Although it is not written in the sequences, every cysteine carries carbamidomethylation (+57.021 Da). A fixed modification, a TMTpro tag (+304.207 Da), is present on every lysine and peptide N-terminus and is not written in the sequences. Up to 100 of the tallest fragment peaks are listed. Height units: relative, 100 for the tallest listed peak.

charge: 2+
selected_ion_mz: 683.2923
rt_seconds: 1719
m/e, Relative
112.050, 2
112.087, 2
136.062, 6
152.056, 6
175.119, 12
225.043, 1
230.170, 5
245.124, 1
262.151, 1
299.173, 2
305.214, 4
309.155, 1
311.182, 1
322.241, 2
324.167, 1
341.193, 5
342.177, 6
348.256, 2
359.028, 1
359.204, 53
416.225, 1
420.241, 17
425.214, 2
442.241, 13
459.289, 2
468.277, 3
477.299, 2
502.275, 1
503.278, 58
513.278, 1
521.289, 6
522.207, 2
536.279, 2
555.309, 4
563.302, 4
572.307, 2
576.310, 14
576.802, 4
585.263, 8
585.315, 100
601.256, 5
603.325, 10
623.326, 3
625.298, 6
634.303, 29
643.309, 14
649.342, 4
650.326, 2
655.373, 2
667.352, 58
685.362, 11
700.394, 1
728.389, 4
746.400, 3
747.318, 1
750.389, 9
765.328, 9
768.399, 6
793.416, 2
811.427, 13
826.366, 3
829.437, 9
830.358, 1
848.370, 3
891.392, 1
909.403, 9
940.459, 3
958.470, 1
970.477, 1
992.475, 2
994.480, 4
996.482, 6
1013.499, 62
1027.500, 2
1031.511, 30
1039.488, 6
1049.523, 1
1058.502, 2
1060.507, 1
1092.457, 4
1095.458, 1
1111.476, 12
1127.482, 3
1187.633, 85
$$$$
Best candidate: DT[Phospho]PQT[Phospho]PSR
Confidence: 99%
Competing matches: n/a
Elemental formula: C44[13C]7H87N13[15N]2O24P2
Explained intensity: 36%
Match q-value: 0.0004
Protein match: Serine/arginine repetitive matrix protein 2 (Srrm2, Q8BTI8)
Residues: 1424-1431
Taxon: Mus musculus
Residues whose order the peaks leave open: P3-Q4
Ion assignments: 112.087: imm R-NH3, 175.119: y1+, 245.124: y2-NH3+, 262.151: y2+, 305.214: tag ion, 341.193: y3-H2O+, 342.177: y3-NH3+, 359.204: y3+, 420.241: b1+, 442.241: y4-H3PO4+, 503.278: b2-H3PO4+, 522.207: y4-H2O+, 601.256: b2+, 634.303: p-H3PO4++, 667.352: y6-H3PO4+, 728.389: b4-H3PO4+, 747.318: y6-H2O+, 765.328: y6+, 826.366: b4+, 848.370: y7-H3PO4+, 909.403: b5-H3PO4+

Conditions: Taxon: Mus musculus. Experimental condition: material: chondrocytes; extract: phosphopeptide enriched (Fe-NTA); fraction: 07. Cleavage enzyme: trypsin. MS/MS acquired on Orbitrap Fusion Lumos.